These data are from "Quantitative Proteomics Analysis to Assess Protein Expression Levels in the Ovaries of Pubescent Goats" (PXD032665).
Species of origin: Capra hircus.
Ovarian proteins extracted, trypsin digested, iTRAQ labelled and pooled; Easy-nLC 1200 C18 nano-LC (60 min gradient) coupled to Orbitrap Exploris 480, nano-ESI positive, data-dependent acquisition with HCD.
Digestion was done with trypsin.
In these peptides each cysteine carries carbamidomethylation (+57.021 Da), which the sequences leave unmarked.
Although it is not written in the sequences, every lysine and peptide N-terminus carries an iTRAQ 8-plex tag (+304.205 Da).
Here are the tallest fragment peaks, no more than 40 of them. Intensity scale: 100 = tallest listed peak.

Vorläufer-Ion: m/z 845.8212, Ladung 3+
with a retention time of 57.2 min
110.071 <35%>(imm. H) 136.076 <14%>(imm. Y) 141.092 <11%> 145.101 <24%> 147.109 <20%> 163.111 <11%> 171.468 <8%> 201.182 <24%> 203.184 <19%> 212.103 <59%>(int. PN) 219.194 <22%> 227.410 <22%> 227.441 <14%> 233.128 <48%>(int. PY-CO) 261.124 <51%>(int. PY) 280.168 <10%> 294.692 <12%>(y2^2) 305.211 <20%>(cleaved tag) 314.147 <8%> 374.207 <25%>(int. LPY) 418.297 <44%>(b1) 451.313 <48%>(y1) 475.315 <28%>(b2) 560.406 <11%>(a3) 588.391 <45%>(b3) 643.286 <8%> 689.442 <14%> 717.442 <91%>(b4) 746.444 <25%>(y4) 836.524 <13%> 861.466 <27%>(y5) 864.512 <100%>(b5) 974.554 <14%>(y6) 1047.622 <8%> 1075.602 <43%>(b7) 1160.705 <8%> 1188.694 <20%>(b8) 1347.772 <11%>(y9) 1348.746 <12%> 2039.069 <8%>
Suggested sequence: LGLEFPNLPYLIDGTHK
Assignment confidence: firm, 99%
Not ruled out: nothing close
Mods: only the fixed ones | Chemical formula: C105[13C]14H187N27[15N]2O31 | Theoretical neutral mass: 2534.4358 Da | Mass error: +2.3 ppm | Explained intensity: 74% | Bond coverage: 12 of 16 | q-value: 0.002 | Protein: glutathione transferase (LOC102189813, A0A452FUE4) | Residues: 66-82 | Species: Capra hircus | Measured neutral mass: 2534.442 Da